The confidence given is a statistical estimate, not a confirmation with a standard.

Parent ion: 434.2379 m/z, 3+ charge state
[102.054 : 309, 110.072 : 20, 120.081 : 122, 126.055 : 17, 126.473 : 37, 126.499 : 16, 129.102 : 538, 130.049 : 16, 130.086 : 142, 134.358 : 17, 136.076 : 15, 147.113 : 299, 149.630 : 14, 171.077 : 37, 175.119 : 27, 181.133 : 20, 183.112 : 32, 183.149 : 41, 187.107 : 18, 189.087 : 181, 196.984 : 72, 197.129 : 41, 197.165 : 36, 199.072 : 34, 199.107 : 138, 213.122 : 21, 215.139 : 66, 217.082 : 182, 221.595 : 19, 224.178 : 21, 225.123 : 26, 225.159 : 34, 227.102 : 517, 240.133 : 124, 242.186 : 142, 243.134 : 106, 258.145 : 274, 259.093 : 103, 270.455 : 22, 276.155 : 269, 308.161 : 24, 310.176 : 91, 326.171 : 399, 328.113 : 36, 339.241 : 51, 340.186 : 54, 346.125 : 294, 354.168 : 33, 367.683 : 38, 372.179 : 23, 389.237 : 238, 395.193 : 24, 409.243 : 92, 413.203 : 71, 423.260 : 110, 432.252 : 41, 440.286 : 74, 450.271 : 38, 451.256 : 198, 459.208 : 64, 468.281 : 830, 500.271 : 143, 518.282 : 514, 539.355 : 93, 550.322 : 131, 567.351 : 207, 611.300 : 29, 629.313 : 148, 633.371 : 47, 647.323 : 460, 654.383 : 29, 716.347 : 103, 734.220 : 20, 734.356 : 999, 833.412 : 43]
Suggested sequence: KLPEVSEEIEK
Match confidence: confident
Mods: none
Monoisotopic mass: 1299.6922 Da
Explained intensity: 87%
Cleavages seen: 9 of 10
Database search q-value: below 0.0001
Species: Sordaria macrospora
Residues whose order the peaks leave open: K1-L2
Labelled peaks: 734.356 is y6 | 468.281 is b4 | 129.102 is y1-H2O | 227.102 is int. PE | 518.282 is y4 | 647.323 is y5 | 326.171 is int. PEV | 102.054 is imm E | 147.113 is y1 | 346.125 is int. SEE | 258.145 is y2-H2O | 276.155 is y2 | 389.237 is y3 | 567.351 is b5 | 451.256 is b4-NH3 | 217.082 is int. SE | 189.087 is int. SE-CO | 629.313 is y5-H2O | 500.271 is y4-H2O | 242.186 is b2 | 130.086 is y1-NH3 | 199.107 is int. PE-CO | 550.322 is b5-NH3 | 243.134 is int. EI | 716.347 is y6-H2O | 259.093 is int. EE | 539.355 is a5 | 440.286 is a4 | 413.203 is int. PEVS | 215.139 is int. EI-CO | 459.208 is int. SEEI | 340.186 is int. LPE | 339.241 is b3 | 450.271 is b4-H2O | 367.683 is y6 2+ | 328.113 is int. SEE-H2O | 225.159 is b2-NH3 | 199.072 is int. SE-H2O | 354.168 is int. EEI-H2O | 654.383 is b6 | 225.123 is int. EI-H2O | 308.161 is int. PEV-H2O | 372.179 is int. EEI | 224.178 is b2-H2O | 187.107 is int. VS

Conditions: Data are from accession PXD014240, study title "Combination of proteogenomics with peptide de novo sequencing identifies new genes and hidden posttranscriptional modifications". The sample derives from Sordaria macrospora. Sample conditions: strain: R19027 (wild type); genotype: wild type; genome: PRJNA391581; material: mycelium; time: 7 days; medium: BMM liquid medium; method: trypsin digestion, pH 8. The protein sample was treated with trypsin for digestion.